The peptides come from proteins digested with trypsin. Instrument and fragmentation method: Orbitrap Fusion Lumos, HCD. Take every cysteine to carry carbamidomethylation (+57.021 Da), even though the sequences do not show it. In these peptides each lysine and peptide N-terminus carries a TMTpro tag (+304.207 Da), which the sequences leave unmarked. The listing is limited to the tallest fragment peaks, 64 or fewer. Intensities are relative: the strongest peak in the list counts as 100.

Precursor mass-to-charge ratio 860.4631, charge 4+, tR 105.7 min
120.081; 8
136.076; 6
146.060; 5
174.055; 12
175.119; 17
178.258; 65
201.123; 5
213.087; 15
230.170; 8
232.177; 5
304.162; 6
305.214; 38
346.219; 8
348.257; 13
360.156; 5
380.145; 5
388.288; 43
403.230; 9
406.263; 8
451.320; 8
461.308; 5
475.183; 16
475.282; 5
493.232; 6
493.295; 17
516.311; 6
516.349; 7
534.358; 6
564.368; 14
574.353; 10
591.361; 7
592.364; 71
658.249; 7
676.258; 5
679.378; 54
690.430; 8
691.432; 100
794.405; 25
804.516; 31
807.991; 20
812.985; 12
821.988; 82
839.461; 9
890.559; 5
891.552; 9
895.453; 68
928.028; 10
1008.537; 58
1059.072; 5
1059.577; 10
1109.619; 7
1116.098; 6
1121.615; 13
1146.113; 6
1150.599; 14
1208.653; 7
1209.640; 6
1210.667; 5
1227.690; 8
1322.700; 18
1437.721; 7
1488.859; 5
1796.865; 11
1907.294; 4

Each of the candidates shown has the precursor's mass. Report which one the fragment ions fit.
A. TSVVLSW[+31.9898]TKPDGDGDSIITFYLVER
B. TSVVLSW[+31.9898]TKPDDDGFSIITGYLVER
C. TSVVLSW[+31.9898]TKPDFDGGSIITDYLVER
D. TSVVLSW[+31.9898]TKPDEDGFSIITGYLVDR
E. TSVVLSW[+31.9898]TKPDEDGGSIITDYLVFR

C. Matches among the b and y ions: 16 for A, 16 for B, 25 for C, 12 for D and 13 for E.

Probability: 0.90
Ions assigned: 120.08 is imm. F, 136.08 is imm. Y, 175.12 is y1+, 201.12 is internal LS, 213.09 is internal PD, 304.16 is y2+, 305.21 is intact tag, 360.16 is internal PDF, 380.15 is internal TDY, 403.23 is y3+, 406.26 is b1+, 475.18 is internal PDFD, 475.28 is b2-H2O+, 493.23 is internal ITDY, 493.30 is b2+, 516.31 is y4+, 516.35 is internal TK-H2O, 534.36 is internal TK, 564.37 is a3+, 574.35 is b3-H2O+, 592.36 is b3+, 679.38 is y5+, 691.43 is b4+, 794.41 is y6+, 804.52 is b5+, 812.99 is b9-H2O++, 821.99 is b9++, 839.46 is internal SW[+31.9898]TK, 891.55 is b6+, 895.45 is y7+, 928.03 is b11++, 1008.54 is y8+, 1059.07 is b13++, 1059.58 is b13++ M+1, 1109.62 is b7+, 1116.10 is b15++, 1121.62 is y9+, 1150.60 is b16-H2O++, 1208.65 is y10+, 1210.67 is b8+, 1322.70 is y12+, 1437.72 is y13+, 1796.87 is y16+